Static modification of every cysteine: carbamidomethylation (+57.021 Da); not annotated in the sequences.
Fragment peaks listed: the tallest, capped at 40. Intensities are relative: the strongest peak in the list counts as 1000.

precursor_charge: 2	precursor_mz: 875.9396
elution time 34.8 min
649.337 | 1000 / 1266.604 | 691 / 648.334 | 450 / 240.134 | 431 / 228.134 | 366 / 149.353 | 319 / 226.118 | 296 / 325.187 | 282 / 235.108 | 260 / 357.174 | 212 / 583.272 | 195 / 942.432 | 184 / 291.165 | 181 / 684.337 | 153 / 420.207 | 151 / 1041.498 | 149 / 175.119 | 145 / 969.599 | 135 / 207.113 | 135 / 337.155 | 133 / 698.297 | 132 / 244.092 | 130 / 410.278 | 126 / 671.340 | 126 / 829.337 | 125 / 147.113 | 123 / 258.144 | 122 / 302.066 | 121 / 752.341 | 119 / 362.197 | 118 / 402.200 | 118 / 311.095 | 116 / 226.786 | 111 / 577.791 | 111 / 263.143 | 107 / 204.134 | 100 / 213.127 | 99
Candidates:
1. INEKPQVIMDYESGK - secure, 99%
Molecular formula: C76H123N19O26S; Precursor error: +2.2 ppm; Cleavages seen: 11 of 14; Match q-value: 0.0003; Neutral mass: 1749.865 Da
Marked peaks: 1266.604 is y11 | 228.134 is b2 | 325.187 is internal-PQV | 357.174 is b3 | 583.272 is y5 | 291.165 is y3 | 684.337 is internal-PQVIMD | 420.207 is y4 | 1041.498 is y9 | 698.297 is y6 | 829.337 is y7 | 147.113 is y1 | 402.200 is y4-18 | 204.134 is y2

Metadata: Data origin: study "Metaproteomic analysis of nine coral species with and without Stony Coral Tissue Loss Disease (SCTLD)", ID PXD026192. Sample conditions: organism: Dichocoenia stokesii; material: coral nubbin (tissue with skeleton). Enzyme: trypsin. Spectra were acquired on Orbitrap Fusion Lumos.